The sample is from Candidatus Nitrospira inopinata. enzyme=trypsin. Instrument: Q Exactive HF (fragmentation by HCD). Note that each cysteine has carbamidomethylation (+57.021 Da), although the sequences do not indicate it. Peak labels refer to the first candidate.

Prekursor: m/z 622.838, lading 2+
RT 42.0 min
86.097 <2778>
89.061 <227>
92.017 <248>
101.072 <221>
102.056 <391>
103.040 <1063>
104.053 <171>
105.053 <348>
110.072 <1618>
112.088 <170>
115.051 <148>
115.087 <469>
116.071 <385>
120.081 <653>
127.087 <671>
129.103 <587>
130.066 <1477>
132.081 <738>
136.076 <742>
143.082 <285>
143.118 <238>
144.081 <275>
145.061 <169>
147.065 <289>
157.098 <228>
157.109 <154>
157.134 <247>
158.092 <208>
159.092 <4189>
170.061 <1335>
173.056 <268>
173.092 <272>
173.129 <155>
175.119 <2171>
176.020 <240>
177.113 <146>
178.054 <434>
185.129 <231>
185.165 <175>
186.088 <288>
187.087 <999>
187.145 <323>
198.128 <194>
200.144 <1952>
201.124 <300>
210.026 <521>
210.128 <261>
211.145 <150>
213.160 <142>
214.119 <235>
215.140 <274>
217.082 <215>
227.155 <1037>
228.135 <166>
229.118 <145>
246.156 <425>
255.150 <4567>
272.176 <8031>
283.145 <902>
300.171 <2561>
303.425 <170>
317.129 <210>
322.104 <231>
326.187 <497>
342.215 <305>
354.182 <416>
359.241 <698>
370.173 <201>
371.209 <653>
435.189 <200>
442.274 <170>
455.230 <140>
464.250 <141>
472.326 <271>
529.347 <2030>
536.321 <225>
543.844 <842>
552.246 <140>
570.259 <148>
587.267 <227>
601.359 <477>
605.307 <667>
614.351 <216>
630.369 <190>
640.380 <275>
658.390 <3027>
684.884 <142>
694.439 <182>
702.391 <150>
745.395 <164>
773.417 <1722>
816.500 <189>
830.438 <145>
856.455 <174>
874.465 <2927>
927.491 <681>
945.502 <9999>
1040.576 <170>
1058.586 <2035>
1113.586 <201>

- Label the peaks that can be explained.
  86.097: imm(L/I) | 102.056: imm(E) | 112.088: imm(R-NH3) | 157.109: y1-H2O | 157.134: internal LA-CO | 158.092: y1-NH3 | 159.092: imm(W) | 173.092: internal AT | 175.119: y1 | 185.129: internal LA | 217.082: internal TD | 246.156: y2 | 272.176: a2 | 300.171: b2 | 342.215: y3-NH3 | 359.241: y3 | 371.209: b3 | 464.250: y9-H2O^2 | 472.326: y4 | 529.347: y5 | 640.380: y6-H2O | 658.390: y6 | 773.417: y7 | 856.455: y8-H2O | 874.465: y8 | 927.491: y9-H2O | 945.502: y9 | 1040.576: y10-H2O | 1058.586: y10

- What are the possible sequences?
    WLATDEGILAR	very strong, 99%

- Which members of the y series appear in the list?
  y1, y2, y3, y4, y5, y6, y7, y8, y9 and y10.